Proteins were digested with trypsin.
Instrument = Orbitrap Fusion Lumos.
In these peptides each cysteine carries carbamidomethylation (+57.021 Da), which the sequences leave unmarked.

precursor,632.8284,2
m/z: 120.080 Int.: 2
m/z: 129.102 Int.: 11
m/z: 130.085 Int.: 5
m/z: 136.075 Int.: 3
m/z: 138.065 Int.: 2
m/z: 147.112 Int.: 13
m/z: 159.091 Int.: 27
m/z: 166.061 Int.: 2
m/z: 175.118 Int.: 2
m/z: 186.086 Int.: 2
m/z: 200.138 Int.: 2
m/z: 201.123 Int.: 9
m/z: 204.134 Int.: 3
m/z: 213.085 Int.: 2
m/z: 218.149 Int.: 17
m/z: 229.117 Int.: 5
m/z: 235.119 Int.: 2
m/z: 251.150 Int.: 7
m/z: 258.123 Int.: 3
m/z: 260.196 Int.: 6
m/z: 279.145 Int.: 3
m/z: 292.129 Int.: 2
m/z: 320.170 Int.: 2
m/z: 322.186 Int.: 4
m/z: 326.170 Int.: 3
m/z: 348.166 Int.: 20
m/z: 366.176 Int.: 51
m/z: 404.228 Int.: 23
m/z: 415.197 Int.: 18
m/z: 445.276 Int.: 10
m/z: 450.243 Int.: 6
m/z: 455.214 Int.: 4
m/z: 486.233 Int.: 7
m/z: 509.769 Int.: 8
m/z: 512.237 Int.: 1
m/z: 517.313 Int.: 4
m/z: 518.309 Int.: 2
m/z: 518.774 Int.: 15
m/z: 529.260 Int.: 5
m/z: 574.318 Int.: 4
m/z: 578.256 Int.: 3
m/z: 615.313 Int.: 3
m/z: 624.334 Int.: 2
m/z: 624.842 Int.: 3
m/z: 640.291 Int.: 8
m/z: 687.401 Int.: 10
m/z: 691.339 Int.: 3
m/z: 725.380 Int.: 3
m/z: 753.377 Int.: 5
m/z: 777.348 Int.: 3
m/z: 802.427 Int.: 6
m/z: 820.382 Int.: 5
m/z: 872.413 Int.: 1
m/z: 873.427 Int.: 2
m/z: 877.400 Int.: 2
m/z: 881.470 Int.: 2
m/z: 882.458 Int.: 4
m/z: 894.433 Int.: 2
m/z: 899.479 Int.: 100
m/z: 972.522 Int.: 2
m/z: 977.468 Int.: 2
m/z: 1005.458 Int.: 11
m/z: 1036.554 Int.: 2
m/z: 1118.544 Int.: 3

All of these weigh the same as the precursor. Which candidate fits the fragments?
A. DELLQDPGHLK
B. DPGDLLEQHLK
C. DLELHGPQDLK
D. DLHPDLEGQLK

Result: D, DLHPDLEGQLK.

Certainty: 99%
Fragment assignments:
129.102  y1-H2O
130.085  y1-NH3
147.112  y1
186.086  GQ internal
201.123  a2
213.085  PD internal
229.117  b2
235.119  HP internal
251.150  LH internal
260.196  y2
326.170  PDL internal
348.166  b3-H2O
366.176  b3
445.276  y4
450.243  y8^2
455.214  PDLE internal
509.769  y9-H2O^2
512.237  PDLEG internal
518.774  y9^2
574.318  y5
578.256  b5
640.291  PDLEGQ internal
687.401  y6
691.339  b6
802.427  y7
820.382  b7
877.400  b8
881.470  y8-H2O
882.458  y8-NH3
899.479  y8
977.468  a9
1005.458  b9
1118.544  b10